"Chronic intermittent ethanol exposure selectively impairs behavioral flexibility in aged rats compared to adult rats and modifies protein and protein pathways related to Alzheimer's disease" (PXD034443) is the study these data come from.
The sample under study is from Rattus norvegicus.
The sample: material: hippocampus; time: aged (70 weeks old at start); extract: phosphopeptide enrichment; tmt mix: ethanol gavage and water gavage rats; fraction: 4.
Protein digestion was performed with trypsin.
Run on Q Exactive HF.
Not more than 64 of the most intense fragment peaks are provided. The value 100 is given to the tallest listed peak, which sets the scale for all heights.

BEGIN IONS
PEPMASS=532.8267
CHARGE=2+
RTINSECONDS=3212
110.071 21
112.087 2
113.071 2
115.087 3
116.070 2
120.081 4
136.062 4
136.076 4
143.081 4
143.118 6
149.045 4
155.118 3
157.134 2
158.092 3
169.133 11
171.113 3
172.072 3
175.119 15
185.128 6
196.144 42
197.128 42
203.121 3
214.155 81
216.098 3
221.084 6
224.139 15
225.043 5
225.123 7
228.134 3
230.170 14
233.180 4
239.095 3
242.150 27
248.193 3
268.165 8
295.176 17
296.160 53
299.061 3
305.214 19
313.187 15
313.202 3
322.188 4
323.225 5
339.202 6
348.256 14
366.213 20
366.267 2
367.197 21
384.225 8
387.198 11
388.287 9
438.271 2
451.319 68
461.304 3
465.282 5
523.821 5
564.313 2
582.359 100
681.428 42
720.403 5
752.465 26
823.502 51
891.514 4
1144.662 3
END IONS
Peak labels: 451.319 -> y1 +K(tmtpro) | 582.359 -> y2 +M | 681.428 -> y3 +V | 752.465 -> y4 +A | 823.502 -> y5 +A | 242.150 -> b2 +QI | 313.187 -> b3 +A | 384.225 -> b4 +A | 224.139 -> b2-H2O | 225.123 -> b2-NH3 | 295.176 -> b3-H2O | 296.160 -> b3-NH3 | 366.213 -> b4-H2O | 367.197 -> b4-NH3 | 465.282 -> b5-H2O | 214.155 -> a2 | 523.821 -> p-H2O(2+) | 115.087 -> int. AA-CO | 143.081 -> int. AA | 143.118 -> int. AV-CO | 157.134 -> int. IA-CO | 171.113 -> int. AV | 185.128 -> int. IA | 305.214 -> tag ion
Candidates, best first: {"QIAAVMK(tmtpro)": "high, 99%"}
Precursor mass error: +0.4 ppm | Cleavages seen: 5 of 6 | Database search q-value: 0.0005 | Protein match: Aspartate aminotransferase, cytoplasmic (Got1, P13221) | Species: Rattus norvegicus | Measured neutral mass: 1063.639 Da | Order not fixed by the main ion series: Q1-I2